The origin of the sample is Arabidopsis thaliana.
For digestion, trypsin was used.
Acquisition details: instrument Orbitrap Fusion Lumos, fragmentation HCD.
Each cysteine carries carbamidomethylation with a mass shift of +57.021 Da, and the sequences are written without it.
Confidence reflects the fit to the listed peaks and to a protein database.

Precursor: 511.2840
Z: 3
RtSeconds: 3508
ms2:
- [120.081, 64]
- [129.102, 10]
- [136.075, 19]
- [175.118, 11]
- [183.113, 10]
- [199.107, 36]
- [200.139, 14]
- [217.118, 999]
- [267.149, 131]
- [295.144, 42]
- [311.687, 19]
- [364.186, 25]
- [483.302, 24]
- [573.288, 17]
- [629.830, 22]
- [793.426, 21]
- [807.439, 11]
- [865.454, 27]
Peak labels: [(865.454, "y7"), (483.302, "b4"), (129.102, "y1-18"), (573.288, "y10-18^2+"), (120.081, "imm(F)")]
Match: VLRNPSPAFQFQK
Certainty: 0.60
Other candidates: n/a